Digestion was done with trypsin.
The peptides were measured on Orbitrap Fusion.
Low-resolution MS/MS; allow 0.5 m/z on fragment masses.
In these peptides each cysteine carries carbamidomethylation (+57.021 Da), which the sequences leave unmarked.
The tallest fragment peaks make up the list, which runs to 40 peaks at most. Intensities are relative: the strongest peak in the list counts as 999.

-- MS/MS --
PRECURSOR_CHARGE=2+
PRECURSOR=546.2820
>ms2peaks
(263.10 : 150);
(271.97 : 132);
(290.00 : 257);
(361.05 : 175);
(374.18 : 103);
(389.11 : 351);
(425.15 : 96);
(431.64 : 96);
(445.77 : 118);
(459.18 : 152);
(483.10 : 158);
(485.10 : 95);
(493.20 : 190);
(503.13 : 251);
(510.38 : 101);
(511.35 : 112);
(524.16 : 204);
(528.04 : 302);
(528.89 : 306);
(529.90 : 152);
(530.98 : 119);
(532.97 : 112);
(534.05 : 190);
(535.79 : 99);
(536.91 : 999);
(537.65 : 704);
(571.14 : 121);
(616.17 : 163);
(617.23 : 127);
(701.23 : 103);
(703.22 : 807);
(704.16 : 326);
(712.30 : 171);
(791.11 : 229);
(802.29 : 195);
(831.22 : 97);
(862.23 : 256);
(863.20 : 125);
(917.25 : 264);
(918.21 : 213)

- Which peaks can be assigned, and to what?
  536.91 -> precursor-H2O++ | 703.22 -> y6 | 389.11 -> b4 | 704.16 -> y6 13C | 917.25 -> y8 | 290.00 -> b3 | 503.13 -> y4 | 802.29 -> y7 | 361.05 -> a4 | 616.17 -> y5 | 459.18 -> y8++ | 271.97 -> b3-H2O | 571.14 -> b6-H2O | 374.18 -> y3 | 831.22 -> b8 | 485.10 -> y4-H2O

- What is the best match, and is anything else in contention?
  SSDVSIEINK (confidence 0.99)

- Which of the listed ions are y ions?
  y3, y4, y5, y6, y7 and y8.

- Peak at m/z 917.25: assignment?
  m/z 917.25 is y8: the last 8 residues (DVSIEINK), charge 1+.